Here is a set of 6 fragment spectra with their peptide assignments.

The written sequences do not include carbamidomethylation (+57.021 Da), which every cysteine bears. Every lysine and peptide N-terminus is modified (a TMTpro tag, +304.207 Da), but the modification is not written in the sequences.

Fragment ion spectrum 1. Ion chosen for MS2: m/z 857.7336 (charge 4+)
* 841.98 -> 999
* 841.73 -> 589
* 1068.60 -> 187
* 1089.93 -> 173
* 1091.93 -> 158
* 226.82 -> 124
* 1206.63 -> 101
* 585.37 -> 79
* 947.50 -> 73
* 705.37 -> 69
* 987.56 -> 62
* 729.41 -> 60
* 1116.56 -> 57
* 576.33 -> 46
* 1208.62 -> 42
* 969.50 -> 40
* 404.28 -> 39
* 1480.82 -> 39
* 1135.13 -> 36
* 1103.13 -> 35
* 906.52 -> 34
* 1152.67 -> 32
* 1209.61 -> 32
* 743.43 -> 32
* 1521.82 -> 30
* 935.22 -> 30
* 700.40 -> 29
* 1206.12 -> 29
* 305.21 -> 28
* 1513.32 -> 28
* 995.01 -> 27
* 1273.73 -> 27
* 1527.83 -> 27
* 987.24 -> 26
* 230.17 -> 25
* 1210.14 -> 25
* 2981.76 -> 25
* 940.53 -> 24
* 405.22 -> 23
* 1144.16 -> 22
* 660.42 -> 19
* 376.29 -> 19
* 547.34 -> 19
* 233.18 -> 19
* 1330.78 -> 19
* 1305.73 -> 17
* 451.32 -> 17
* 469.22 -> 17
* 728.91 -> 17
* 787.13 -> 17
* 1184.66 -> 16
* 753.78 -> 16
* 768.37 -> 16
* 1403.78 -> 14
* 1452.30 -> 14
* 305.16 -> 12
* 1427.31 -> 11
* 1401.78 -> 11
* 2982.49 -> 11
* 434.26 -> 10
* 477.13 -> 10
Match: VGDEIEIIGIRPTQKTTVTGIEM(+15.99)FR
P(correct): 90%
Could also be: -
Marked peaks:
* 841.98 -> 999 prec-64(4+) iso1
* 841.73 -> 589 prec-64(4+)
* 1068.60 -> 187 ?
* 1089.93 -> 173 ?
* 1091.93 -> 158 ?
* 226.82 -> 124 ?
* 1206.63 -> 101 ?
* 585.37 -> 79 ?
* 947.50 -> 73 b6
* 705.37 -> 69 b4
* 987.56 -> 62 b22(3+) iso1
* 729.41 -> 60 ?
* 1116.56 -> 57 ?
* 576.33 -> 46 b3
* 1208.62 -> 42 ?
* 969.50 -> 40 ?
* 404.28 -> 39 b1
* 1480.82 -> 39 ?
* 1135.13 -> 36 ?
* 1103.13 -> 35 ?
* 906.52 -> 34 b20(3+)
* 1152.67 -> 32 y18-64(2+)
* 1209.61 -> 32 ?
* 743.43 -> 32 ?
* 1521.82 -> 30 ?
* 935.22 -> 30 ?
* 700.40 -> 29 ?
* 1206.12 -> 29 ?
* 305.21 -> 28 intact tag
* 1513.32 -> 28 ?
* 995.01 -> 27 ?
* 1273.73 -> 27 y20-64(2+)
* 1527.83 -> 27 ?
* 987.24 -> 26 b22(3+)
* 230.17 -> 25 ?
* 1210.14 -> 25 ?
* 2981.76 -> 25 ?
* 940.53 -> 24 ?
* 405.22 -> 23 y3-64
* 1144.16 -> 22 ?
* 660.42 -> 19 ?
* 376.29 -> 19 a1
* 547.34 -> 19 ?
* 233.18 -> 19 ?
* 1330.78 -> 19 b19(2+)
* 1305.73 -> 17 y20(2+)
* 451.32 -> 17 ?
* 469.22 -> 17 y3
* 728.91 -> 17 ?
* 787.13 -> 17 b16(3+)
* 1184.66 -> 16 y18(2+)
* 753.78 -> 16 ?
* 768.37 -> 16 y6
* 1403.78 -> 14 ?
* 1452.30 -> 14 ?
* 305.16 -> 12 y2-17
* 1427.31 -> 11 ?
* 1401.78 -> 11 ?
* 2982.49 -> 11 ?
* 434.26 -> 10 ?
* 477.13 -> 10 ?

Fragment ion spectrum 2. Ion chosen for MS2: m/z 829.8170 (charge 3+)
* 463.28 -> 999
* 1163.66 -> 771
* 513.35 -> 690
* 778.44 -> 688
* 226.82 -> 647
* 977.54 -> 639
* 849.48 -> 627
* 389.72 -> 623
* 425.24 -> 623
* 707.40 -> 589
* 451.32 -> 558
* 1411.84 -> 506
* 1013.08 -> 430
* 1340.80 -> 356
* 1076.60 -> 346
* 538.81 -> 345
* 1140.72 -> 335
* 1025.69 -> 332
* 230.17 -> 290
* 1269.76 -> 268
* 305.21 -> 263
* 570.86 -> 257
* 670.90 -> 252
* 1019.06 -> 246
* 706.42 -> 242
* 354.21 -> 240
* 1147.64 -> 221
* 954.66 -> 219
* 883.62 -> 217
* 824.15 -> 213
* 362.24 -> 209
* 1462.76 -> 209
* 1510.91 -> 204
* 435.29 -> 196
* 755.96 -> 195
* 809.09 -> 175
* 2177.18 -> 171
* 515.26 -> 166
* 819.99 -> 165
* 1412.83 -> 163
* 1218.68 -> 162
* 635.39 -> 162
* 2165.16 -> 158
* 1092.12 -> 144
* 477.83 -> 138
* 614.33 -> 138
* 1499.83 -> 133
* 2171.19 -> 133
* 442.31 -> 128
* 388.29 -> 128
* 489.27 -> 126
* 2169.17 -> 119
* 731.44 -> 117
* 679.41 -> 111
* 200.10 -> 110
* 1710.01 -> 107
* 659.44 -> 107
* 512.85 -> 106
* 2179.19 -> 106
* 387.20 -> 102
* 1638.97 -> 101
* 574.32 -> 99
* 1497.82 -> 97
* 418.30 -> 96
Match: GTPFAAQVAAEDAAKK
P(correct): 99%
Could also be: -
Marked peaks:
* 463.28 -> 999 b2
* 1163.66 -> 771 ?
* 513.35 -> 690 y4(2+)
* 778.44 -> 688 b5
* 226.82 -> 647 ?
* 977.54 -> 639 b7
* 849.48 -> 627 b6
* 389.72 -> 623 ?
* 425.24 -> 623 ?
* 707.40 -> 589 b4
* 451.32 -> 558 y1
* 1411.84 -> 506 y8
* 1013.08 -> 430 y14(2+)
* 1340.80 -> 356 y7
* 1076.60 -> 346 b8
* 538.81 -> 345 ?
* 1140.72 -> 335 y5
* 1025.69 -> 332 y4
* 230.17 -> 290 ?
* 1269.76 -> 268 y6
* 305.21 -> 263 intact tag
* 570.86 -> 257 y5(2+)
* 670.90 -> 252 y7(2+)
* 1019.06 -> 246 b15(2+)
* 706.42 -> 242 y8(2+)
* 354.21 -> 240 ?
* 1147.64 -> 221 b9
* 954.66 -> 219 y3
* 883.62 -> 217 y2
* 824.15 -> 213 prec-17(3+)
* 362.24 -> 209 b1
* 1462.76 -> 209 b12
* 1510.91 -> 204 y9
* 435.29 -> 196 a2
* 755.96 -> 195 y9(2+)
* 809.09 -> 175 ?
* 2177.18 -> 171 ?
* 515.26 -> 166 internal-PFAAQ
* 819.99 -> 165 y10(2+)
* 1412.83 -> 163 ?
* 1218.68 -> 162 b10
* 635.39 -> 162 y6(2+)
* 2165.16 -> 158 ?
* 1092.12 -> 144 ?
* 477.83 -> 138 y3(2+)
* 614.33 -> 138 internal-PFAAQV
* 1499.83 -> 133 ?
* 2171.19 -> 133 ?
* 442.31 -> 128 y2(2+)
* 388.29 -> 128 ?
* 489.27 -> 126 ?
* 2169.17 -> 119 ?
* 731.44 -> 117 ?
* 679.41 -> 111 a4
* 200.10 -> 110 internal-AQ
* 1710.01 -> 107 y11
* 659.44 -> 107 ?
* 512.85 -> 106 ?
* 2179.19 -> 106 ?
* 387.20 -> 102 internal-PFAA
* 1638.97 -> 101 y10
* 574.32 -> 99 ?
* 1497.82 -> 97 ?
* 418.30 -> 96 ?

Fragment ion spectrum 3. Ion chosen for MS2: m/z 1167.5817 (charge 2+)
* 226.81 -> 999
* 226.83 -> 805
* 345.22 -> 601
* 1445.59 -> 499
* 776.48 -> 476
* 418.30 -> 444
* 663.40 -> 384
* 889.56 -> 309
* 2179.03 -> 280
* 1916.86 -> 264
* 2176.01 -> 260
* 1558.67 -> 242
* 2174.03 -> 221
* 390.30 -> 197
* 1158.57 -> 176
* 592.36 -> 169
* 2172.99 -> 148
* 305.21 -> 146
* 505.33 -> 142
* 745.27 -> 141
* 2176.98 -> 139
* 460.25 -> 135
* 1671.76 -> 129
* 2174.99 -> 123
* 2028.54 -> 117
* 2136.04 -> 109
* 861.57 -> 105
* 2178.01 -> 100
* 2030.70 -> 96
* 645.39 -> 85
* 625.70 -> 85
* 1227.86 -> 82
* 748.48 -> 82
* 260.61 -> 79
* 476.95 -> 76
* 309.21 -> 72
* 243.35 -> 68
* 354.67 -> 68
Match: ISSALIGSCTNSSYEDIGR
P(correct): 90%
Could also be: -
Marked peaks:
* 226.81 -> 999 ?
* 226.83 -> 805 ?
* 345.22 -> 601 y3
* 1445.59 -> 499 y13
* 776.48 -> 476 b5
* 418.30 -> 444 b1
* 663.40 -> 384 b4
* 889.56 -> 309 b6
* 2179.03 -> 280 ?
* 1916.86 -> 264 y18
* 2176.01 -> 260 ?
* 1558.67 -> 242 y14
* 2174.03 -> 221 ?
* 390.30 -> 197 a1
* 1158.57 -> 176 prec-18(2+)
* 592.36 -> 169 b3
* 2172.99 -> 148 ?
* 305.21 -> 146 intact tag
* 505.33 -> 142 b2
* 745.27 -> 141 ?
* 2176.98 -> 139 ?
* 460.25 -> 135 y4
* 1671.76 -> 129 y15
* 2174.99 -> 123 ?
* 2028.54 -> 117 ?
* 2136.04 -> 109 ?
* 861.57 -> 105 a6
* 2178.01 -> 100 ?
* 2030.70 -> 96 ?
* 645.39 -> 85 b4-18
* 625.70 -> 85 ?
* 1227.86 -> 82 ?
* 748.48 -> 82 ?
* 260.61 -> 79 ?
* 476.95 -> 76 ?
* 309.21 -> 72 ?
* 243.35 -> 68 ?
* 354.67 -> 68 ?

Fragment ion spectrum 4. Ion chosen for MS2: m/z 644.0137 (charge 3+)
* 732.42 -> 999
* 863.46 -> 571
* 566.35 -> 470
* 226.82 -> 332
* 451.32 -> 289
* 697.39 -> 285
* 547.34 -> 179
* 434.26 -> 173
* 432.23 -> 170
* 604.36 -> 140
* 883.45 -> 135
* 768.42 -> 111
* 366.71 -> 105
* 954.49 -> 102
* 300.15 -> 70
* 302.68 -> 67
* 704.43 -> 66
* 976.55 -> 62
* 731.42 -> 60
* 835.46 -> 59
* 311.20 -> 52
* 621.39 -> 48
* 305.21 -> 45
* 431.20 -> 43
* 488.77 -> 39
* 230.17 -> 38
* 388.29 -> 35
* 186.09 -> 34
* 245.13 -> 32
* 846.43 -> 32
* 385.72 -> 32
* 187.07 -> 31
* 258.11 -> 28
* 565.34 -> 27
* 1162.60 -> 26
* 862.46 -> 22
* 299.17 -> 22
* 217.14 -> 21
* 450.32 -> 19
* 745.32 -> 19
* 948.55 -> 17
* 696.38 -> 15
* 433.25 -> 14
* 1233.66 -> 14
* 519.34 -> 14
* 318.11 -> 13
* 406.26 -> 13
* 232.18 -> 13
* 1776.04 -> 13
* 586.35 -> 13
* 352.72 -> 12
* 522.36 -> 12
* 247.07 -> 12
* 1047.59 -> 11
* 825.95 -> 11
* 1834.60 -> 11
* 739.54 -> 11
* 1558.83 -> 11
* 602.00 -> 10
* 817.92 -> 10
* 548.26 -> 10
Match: EIGQMLADAMDK
P(correct): 99%
Could also be: -
Marked peaks:
* 732.42 -> 999 b4
* 863.46 -> 571 b5
* 566.35 -> 470 y2
* 226.82 -> 332 ?
* 451.32 -> 289 y1
* 697.39 -> 285 y3
* 547.34 -> 179 b2
* 434.26 -> 173 b1
* 432.23 -> 170 ?
* 604.36 -> 140 b3
* 883.45 -> 135 y5
* 768.42 -> 111 y4
* 366.71 -> 105 ?
* 954.49 -> 102 y6
* 300.15 -> 70 internal-LAD
* 302.68 -> 67 ?
* 704.43 -> 66 a4
* 976.55 -> 62 b6
* 731.42 -> 60 ?
* 835.46 -> 59 a5
* 311.20 -> 52 ?
* 621.39 -> 48 ?
* 305.21 -> 45 intact tag
* 431.20 -> 43 internal-MLAD
* 488.77 -> 39 ?
* 230.17 -> 38 ?
* 388.29 -> 35 ?
* 186.09 -> 34 internal-GQ
* 245.13 -> 32 internal-ML
* 846.43 -> 32 b5-17
* 385.72 -> 32 ?
* 187.07 -> 31 internal-AD
* 258.11 -> 28 internal-ADA
* 565.34 -> 27 ?
* 1162.60 -> 26 b8
* 862.46 -> 22 ?
* 299.17 -> 22 internal-IGQ
* 217.14 -> 21 internal-ML-28
* 450.32 -> 19 ?
* 745.32 -> 19 ?
* 948.55 -> 17 a6
* 696.38 -> 15 ?
* 433.25 -> 14 ?
* 1233.66 -> 14 ?
* 519.34 -> 14 a2
* 318.11 -> 13 internal-DAM
* 406.26 -> 13 a1
* 232.18 -> 13 ?
* 1776.04 -> 13 ?
* 586.35 -> 13 b3-18
* 352.72 -> 12 ?
* 522.36 -> 12 ?
* 247.07 -> 12 internal-MD
* 1047.59 -> 11 b7
* 825.95 -> 11 ?
* 1834.60 -> 11 ?
* 739.54 -> 11 ?
* 1558.83 -> 11 ?
* 602.00 -> 10 ?
* 817.92 -> 10 ?
* 548.26 -> 10 ?

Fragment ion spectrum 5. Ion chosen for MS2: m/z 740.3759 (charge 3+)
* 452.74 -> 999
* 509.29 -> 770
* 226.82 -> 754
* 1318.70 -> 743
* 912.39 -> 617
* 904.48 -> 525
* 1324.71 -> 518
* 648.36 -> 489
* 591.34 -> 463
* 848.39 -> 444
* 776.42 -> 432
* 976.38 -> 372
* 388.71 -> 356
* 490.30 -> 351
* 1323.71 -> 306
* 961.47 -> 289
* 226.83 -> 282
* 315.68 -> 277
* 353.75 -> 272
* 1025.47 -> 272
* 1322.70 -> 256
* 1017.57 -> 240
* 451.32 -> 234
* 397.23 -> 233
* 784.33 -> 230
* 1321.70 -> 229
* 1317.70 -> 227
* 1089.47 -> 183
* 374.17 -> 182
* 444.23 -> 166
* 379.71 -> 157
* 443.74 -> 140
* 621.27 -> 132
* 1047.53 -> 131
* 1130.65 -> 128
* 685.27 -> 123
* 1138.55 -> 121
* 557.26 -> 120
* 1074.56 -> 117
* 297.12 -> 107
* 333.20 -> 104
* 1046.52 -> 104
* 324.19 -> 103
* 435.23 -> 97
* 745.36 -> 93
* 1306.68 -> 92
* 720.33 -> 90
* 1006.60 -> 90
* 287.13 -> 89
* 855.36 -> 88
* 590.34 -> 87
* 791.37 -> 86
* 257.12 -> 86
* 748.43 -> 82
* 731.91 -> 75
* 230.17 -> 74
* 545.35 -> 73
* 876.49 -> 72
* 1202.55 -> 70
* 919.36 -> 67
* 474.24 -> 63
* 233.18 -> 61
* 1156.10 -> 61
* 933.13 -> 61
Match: GQTGQQLLLGAYSEM(+15.99)M(+15.99)R
P(correct): 99%
Could also be: -
Marked peaks:
* 452.74 -> 999 ?
* 509.29 -> 770 ?
* 226.82 -> 754 ?
* 1318.70 -> 743 ?
* 912.39 -> 617 y8-64
* 904.48 -> 525 b6
* 1324.71 -> 518 ?
* 648.36 -> 489 b4
* 591.34 -> 463 b3
* 848.39 -> 444 ?
* 776.42 -> 432 b5
* 976.38 -> 372 y8
* 388.71 -> 356 ?
* 490.30 -> 351 b2
* 1323.71 -> 306 ?
* 961.47 -> 289 ?
* 226.83 -> 282 ?
* 315.68 -> 277 ?
* 353.75 -> 272 ?
* 1025.47 -> 272 y9-64
* 1322.70 -> 256 ?
* 1017.57 -> 240 b7
* 451.32 -> 234 ?
* 397.23 -> 233 ?
* 784.33 -> 230 y6-64
* 1321.70 -> 229 ?
* 1317.70 -> 227 ?
* 1089.47 -> 183 y9
* 374.17 -> 182 ?
* 444.23 -> 166 ?
* 379.71 -> 157 ?
* 443.74 -> 140 ?
* 621.27 -> 132 y5-64
* 1047.53 -> 131 ?
* 1130.65 -> 128 b8
* 685.27 -> 123 y5
* 1138.55 -> 121 y10-64
* 557.26 -> 120 ?
* 1074.56 -> 117 ?
* 297.12 -> 107 ?
* 333.20 -> 104 ?
* 1046.52 -> 104 ?
* 324.19 -> 103 ?
* 435.23 -> 97 ?
* 745.36 -> 93 ?
* 1306.68 -> 92 ?
* 720.33 -> 90 ?
* 1006.60 -> 90 ?
* 287.13 -> 89 internal-QTG
* 855.36 -> 88 y7-64
* 590.34 -> 87 ?
* 791.37 -> 86 ?
* 257.12 -> 86 ?
* 748.43 -> 82 a5
* 731.91 -> 75 ?
* 230.17 -> 74 ?
* 545.35 -> 73 ?
* 876.49 -> 72 ?
* 1202.55 -> 70 y10
* 919.36 -> 67 y7
* 474.24 -> 63 ?
* 233.18 -> 61 ?
* 1156.10 -> 61 ?
* 933.13 -> 61 ?

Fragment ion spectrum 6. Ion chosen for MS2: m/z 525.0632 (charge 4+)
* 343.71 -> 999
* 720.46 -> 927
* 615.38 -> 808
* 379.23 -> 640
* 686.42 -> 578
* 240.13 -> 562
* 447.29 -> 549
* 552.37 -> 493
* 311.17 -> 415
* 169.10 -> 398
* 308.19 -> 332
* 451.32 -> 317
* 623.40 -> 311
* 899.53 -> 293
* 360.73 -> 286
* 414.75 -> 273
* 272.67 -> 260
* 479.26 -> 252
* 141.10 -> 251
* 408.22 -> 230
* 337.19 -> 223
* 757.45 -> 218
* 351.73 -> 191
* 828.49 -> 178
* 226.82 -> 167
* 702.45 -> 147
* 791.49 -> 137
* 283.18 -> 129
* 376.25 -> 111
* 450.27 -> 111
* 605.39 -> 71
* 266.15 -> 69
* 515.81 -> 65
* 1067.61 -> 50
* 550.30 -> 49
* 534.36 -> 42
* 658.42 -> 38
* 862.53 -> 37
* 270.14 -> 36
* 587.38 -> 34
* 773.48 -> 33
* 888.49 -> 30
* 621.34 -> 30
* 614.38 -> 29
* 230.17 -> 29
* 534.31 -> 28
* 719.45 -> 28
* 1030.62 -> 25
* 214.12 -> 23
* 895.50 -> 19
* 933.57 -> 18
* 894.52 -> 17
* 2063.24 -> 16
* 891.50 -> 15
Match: AAPAAAAAPAPAAAPATK
P(correct): 99%
Could also be: -
Marked peaks:
* 343.71 -> 999 ?
* 720.46 -> 927 y4
* 615.38 -> 808 b4
* 379.23 -> 640 ?
* 686.42 -> 578 b5
* 240.13 -> 562 internal-APA
* 447.29 -> 549 b2
* 552.37 -> 493 y2
* 311.17 -> 415 internal-APAA
* 169.10 -> 398 internal-AP
* 308.19 -> 332 ?
* 451.32 -> 317 y1
* 623.40 -> 311 y3
* 899.53 -> 293 b8
* 360.73 -> 286 y4(2+)
* 414.75 -> 273 ?
* 272.67 -> 260 ?
* 479.26 -> 252 internal-PAPAAA
* 141.10 -> 251 internal-AP-28
* 408.22 -> 230 internal-PAPAA
* 337.19 -> 223 internal-APAP
* 757.45 -> 218 b6
* 351.73 -> 191 y4-18(2+)
* 828.49 -> 178 b7
* 226.82 -> 167 ?
* 702.45 -> 147 y4-18
* 791.49 -> 137 y5
* 283.18 -> 129 ?
* 376.25 -> 111 b1
* 450.27 -> 111 ?
* 605.39 -> 71 y3-18
* 266.15 -> 69 internal-PAP
* 515.81 -> 65 y8(2+)
* 1067.61 -> 50 b10
* 550.30 -> 49 ?
* 534.36 -> 42 y2-18
* 658.42 -> 38 a5
* 862.53 -> 37 y6
* 270.14 -> 36 internal-PAT
* 587.38 -> 34 a4
* 773.48 -> 33 y5-18
* 888.49 -> 30 ?
* 621.34 -> 30 ?
* 614.38 -> 29 ?
* 230.17 -> 29 ?
* 534.31 -> 28 ?
* 719.45 -> 28 ?
* 1030.62 -> 25 y8
* 214.12 -> 23 internal-AAA
* 895.50 -> 19 ?
* 933.57 -> 18 y7
* 894.52 -> 17 ?
* 2063.24 -> 16 ?
* 891.50 -> 15 ?

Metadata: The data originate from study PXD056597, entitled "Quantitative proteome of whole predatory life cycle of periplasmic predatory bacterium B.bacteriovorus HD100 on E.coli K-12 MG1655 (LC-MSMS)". Sample: Bdellovibrio bacteriovorus HD100. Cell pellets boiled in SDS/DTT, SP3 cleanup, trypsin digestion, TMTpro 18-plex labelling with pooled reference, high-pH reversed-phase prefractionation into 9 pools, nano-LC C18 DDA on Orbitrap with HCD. The digest was prepared with trypsin. The spectra were recorded on Orbitrap Fusion Lumos.